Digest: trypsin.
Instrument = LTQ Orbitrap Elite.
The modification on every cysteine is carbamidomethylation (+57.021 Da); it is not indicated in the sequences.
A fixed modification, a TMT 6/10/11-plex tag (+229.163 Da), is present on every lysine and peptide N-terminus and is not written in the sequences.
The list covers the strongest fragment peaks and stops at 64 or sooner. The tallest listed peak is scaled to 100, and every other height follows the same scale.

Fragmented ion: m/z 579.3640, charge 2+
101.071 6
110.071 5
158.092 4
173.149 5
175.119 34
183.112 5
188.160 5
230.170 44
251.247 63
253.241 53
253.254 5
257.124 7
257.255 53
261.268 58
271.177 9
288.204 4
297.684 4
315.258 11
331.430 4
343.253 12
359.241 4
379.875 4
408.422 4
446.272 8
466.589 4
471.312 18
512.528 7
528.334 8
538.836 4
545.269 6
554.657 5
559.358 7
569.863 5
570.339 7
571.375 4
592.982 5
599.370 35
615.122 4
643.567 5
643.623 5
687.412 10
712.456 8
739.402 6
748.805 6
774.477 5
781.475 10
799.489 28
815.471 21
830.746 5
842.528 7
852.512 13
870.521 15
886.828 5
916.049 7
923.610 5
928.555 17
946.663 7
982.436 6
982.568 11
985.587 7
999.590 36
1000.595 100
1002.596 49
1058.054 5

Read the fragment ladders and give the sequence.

The neutral mass of the precursor (m/z 579.3640, 2+) is 1156.713 Da.

With water plus a proton (19.018) as the starting point, the y ladder from the C-terminus reads:
y1 175.119: +156.101 = R
y2 288.204: +113.085 = L/I
y3 359.241: +71.037 = A
y4 446.272: +87.031 = S
y5 559.358: +113.086 = L/I
y6 687.412: +128.054 = Q
y7 815.471: +128.059 = Q
From the final y ion to the full peptide (MH+): 342.25 = L/I with the terminal +229.16

Take a proton (1.007) as the start and read the b series from the N-terminus:
b1 343.253: +342.246 = L/I with the terminal +229.16
b2 471.312: +128.059 = Q
b3 599.370: +128.058 = Q
b4 712.456: +113.086 = L/I
b5 799.489: +87.033 = S
b6 870.521: +71.032 = A
End of the b ladder to MH+ - H2O: 269.19 = tentatively L/I + R, order unknown

Match = LQQLSAIR, mass (calc.) = 1156.713 Da. The mass differences alone cannot distinguish L from I.

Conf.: secure
Peak labels: 101.071 is immonium Q | 158.092 is y1-17 | 175.119 is y1 | 230.170 is whole tag | 271.177 is y2-17 | 288.204 is y2 | 315.258 is a1 | 343.253 is b1 | 359.241 is y3 | 446.272 is y4 | 471.312 is b2 | 559.358 is y5 | 571.375 is a3 | 599.370 is b3 | 687.412 is y6 | 712.456 is b4 | 781.475 is b5-18 | 799.489 is b5 | 815.471 is y7 | 842.528 is a6 | 852.512 is b6-18 | 870.521 is b6